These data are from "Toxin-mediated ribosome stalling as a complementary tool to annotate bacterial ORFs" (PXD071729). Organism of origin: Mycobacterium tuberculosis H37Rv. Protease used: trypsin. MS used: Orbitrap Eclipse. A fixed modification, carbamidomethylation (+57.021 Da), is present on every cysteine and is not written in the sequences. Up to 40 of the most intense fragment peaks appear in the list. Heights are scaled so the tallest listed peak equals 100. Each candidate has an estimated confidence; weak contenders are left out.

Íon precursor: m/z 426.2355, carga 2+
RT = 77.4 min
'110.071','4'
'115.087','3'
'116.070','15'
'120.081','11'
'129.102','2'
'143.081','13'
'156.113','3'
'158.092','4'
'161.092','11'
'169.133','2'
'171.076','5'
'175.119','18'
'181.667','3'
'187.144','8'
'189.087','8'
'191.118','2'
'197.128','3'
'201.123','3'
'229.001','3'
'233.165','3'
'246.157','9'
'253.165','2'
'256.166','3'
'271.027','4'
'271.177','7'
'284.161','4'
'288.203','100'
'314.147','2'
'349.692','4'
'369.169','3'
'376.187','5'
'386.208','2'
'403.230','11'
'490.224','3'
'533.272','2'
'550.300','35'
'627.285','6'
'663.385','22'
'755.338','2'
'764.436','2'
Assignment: STIFDIR
Confidence: 99%
Formula: C38H62N10O12 | Calculated monoisotopic mass: 850.4549 Da | Precursor mass error: +1.9 ppm | Explained intensity: 70% | Bond coverage: 6 of 6 | Stretches of unproven order: none
Ion assignments:
120.081 → F immonium
158.092 → y1-NH3
161.092 → a2
171.076 → b2-H2O
175.119 → y1
189.087 → b2
271.177 → y2-NH3
284.161 → b3-H2O
288.203 → y2
376.187 → int(IFD)
386.208 → y3-NH3
403.230 → y3
533.272 → y4-NH3
550.300 → y4
663.385 → y5
764.436 → y6